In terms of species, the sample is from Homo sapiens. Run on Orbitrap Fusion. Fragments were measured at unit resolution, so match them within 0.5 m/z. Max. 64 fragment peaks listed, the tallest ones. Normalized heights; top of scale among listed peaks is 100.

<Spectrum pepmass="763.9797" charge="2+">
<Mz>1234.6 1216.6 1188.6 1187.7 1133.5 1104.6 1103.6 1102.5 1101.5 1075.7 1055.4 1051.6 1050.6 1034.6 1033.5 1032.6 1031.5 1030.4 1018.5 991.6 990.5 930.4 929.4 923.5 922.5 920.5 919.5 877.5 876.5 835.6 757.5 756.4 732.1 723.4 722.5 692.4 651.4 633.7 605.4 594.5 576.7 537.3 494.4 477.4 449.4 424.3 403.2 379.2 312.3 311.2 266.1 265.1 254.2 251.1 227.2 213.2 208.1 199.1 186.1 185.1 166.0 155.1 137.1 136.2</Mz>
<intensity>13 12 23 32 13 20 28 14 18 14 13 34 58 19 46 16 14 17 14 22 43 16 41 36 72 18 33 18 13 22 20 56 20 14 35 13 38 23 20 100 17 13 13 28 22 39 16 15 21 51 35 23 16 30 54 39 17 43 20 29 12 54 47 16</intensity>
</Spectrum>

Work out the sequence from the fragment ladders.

The uncharged mass of the precursor at m/z 763.9797 (2+) is 1525.945 Da.

y series | from C-terminus | start H2O + H+ (19.018):
y 155.1: +136.1 = residues not identified by this step
y 254.2: +99.1 = V
y 311.2: +57.0 = G
y 424.3: +113.1 = L/I
y 537.3: +113.0 = L/I
y 651.4: +114.1 = a gap consistent with N, or G + G
y 722.5: +71.1 = A
y 835.6: +113.1 = L/I
y 922.5: +86.9 = S
y 1050.6: +128.1 = K/Q
y 1187.7: +137.1 = H
Beyond the last y ion, up to the whole peptide (MH+): 339.3 = residues not identified by this step

b ions, from the N-terminus, starting at a proton (1.007):
b2 227.2: +226.2 = a gap that fits E + P, or L/I + L/I (order open)
b4 477.4: +250.2 = a gap that fits H + L/I, or S + Y (order open)
b5 605.4: +128.0 = K/Q
b6 692.4: +87.0 = S
b8 876.5: +184.1 = a gap that fits A + L/I, or P + S (order open)
b 990.5: +114.0 = a gap consistent with N, or G + G
b 1103.6: +113.1 = L/I

Across the two ladders, b 227.2 to the complement of y 1187.7: 113.1 = L/I

Together the steps give [gap 226.2]LH(K/Q)SLA[gap 114.0]LLGV[gap 136.1], with each open stretch written as its mass. L stands for leucine or isoleucine, which have the same mass.

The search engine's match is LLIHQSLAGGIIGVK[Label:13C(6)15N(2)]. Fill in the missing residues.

226.2: LL, 226.168 by calculation
114.0: GG, 114.043 by calculation
136.1: K[Label:13C(6)15N(2)], 136.109 by calculation
Its calculated mass is 1525.944 Da, and the precursor gives 1525.945.

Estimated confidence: almost certain
Peak labels: y_1-H2O (137.1); y_1 (155.1); a_2 (199.1); b_2 (227.2); y_2 (254.2); y_3 (311.2); y_4 (424.3); a_4 (449.4); b_4 (477.4); y_5 (537.3); y_6 or y_12++ (594.5); b_5 (605.4); y_7 (651.4); b_6 (692.4); y_8 (722.5); y_8 isotope (723.4); y_9 (835.6); b_8 (876.5); y_10 (922.5); y_10 isotope (923.5); b_10 (990.5); b_10 isotope (991.6); y_11 (1050.6); y_11 isotope (1051.6); a_11 (1075.7); b_11 (1103.6); b_11 isotope (1104.6); y_12 (1187.7); y_12 isotope (1188.6)